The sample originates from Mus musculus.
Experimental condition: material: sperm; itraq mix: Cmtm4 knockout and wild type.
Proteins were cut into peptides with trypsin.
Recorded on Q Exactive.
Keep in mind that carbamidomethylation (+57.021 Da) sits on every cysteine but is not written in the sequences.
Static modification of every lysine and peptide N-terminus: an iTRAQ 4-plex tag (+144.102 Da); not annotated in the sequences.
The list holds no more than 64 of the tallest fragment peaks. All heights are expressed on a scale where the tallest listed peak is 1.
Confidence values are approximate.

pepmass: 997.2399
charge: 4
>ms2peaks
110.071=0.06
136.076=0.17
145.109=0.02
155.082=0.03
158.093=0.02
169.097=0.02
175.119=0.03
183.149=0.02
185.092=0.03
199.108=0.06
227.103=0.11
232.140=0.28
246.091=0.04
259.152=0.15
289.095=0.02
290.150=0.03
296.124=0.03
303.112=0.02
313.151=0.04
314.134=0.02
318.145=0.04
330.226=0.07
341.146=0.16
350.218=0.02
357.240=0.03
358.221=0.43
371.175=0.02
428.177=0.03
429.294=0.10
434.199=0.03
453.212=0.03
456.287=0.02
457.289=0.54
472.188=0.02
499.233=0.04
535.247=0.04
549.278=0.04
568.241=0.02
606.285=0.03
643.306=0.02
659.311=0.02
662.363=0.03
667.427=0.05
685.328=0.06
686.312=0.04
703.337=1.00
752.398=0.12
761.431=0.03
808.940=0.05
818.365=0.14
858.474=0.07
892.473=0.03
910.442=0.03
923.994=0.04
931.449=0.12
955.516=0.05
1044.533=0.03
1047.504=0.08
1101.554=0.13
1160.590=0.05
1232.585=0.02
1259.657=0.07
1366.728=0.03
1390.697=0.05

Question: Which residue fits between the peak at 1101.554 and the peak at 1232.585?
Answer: The difference is 131.031, which corresponds to methionine (M), residue mass 131.040.

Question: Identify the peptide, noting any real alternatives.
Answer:
* NVVPICQPSAGVHIVMPGYYSPENMGLLDPATSDGR (prob. 99%)

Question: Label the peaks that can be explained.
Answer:
- 175.119: y1
- 232.140: y2
- 434.199: y4
- 535.247: y5
- 606.285: y6
- 703.337: y7
- 818.365: y8
- 931.449: y9
- 1044.533: y10
- 1101.554: y11
- 1232.585: y12
- 259.152: b1
- 358.221: b2
- 457.289: b3
- 667.427: b5
- 955.516: b7
- 1366.728: b12
- 752.398: b13++
- 808.940: b14++
- 858.474: b15++
- 923.994: b16++
- 158.093: y1-NH3
- 685.328: y7-H2O
- 686.312: y7-NH3
- 330.226: a2
- 429.294: a3
- 155.082: int(PG)
- 169.097: int(PA)
- 185.092: int(PS)
- 199.108: int(PE-CO)
- 227.103: int(PE)
- 246.091: int(NM)
- 289.095: int(CQ)
- 296.124: int(SPE-H2O)
- 303.112: int(NMG)
- 313.151: int(QPS)
- 314.134: int(SPE)
- 318.145: int(PGY)
- 341.146: int(PEN)
- 350.218: int(VHI)
- 371.175: int(PIC)
- 428.177: int(SPEN)
- 472.188: int(PENM)
- 499.233: int(PICQ)
- 549.278: int(PSAGVH)
- 568.241: int(PGYYS)
- 110.071: imm(H)
- 136.076: imm(Y)
- 145.109: intact tag

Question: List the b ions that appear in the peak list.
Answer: b1, b2, b3, b5, b7, b12, b13, b14, b15 and b16.